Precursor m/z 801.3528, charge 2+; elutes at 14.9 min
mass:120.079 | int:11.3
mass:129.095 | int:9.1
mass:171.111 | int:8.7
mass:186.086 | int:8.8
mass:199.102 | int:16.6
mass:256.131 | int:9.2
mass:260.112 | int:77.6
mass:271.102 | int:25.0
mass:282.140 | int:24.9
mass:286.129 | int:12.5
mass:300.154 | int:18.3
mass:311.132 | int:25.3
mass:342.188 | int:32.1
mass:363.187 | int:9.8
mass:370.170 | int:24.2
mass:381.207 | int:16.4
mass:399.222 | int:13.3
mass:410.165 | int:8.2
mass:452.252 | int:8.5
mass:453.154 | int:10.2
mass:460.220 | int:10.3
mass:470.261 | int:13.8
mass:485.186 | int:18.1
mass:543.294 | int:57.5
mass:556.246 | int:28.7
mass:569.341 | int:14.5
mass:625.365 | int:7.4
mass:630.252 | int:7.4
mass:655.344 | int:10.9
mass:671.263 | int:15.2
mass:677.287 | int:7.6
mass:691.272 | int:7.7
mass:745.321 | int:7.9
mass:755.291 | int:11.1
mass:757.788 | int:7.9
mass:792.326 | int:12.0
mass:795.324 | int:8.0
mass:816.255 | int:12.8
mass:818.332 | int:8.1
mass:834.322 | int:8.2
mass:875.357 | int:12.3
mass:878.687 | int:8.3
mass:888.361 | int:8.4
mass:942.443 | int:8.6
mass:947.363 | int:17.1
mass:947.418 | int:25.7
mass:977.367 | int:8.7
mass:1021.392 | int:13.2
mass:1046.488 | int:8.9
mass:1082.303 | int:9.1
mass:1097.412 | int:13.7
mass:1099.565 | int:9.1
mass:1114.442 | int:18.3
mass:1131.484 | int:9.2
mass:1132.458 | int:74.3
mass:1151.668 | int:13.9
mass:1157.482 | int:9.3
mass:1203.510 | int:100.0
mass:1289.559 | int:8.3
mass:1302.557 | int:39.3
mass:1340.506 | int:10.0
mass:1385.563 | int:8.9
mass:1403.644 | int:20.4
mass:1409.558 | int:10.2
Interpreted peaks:
271.102  y2+ +DH
370.170  y3+ +V
556.246  y5+ +AD
671.263  y6+ +D
947.363  y8+ +FE
1132.458  y10+ +GQ
1203.510  y11+ +A
1302.557  y12+ +V
300.154  b3+ +TPT
399.222  b4+ +V
470.261  b5+ +A
655.344  b7+ +GQ
1046.488  b10+ +FED
1114.442  y10-H2O+
282.140  b3-H2O+
381.207  b4-H2O+
452.252  b5-H2O+
171.111  a2+
186.086  internal GQ
120.079  imm F
Possible sequences:
  TPTVAGQFEDADVDH	99%
Modifications: none | Monoisotopic mass: 1600.7005 Da | Bonds covered: 8 of 14 | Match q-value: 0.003 | Protein match: Methylosome subunit pICln (CLNS1A, P54105) | Protein positions: 223-237

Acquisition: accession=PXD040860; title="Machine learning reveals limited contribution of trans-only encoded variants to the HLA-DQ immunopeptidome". Source organism: Homo sapiens. Sample details: run type: fraction series; material: HLA-homozygous B lymphoblastoid cells; medium: RPMI with 15% fetal bovine serum and sodium pyruvate; extract: HLA-DQ-bound peptides (SPVL3 antibody affinity eluate); fraction: RP-HPLC fraction 19. The workflow contained no protease digestion step. The peptides were measured on TripleTOF 5600.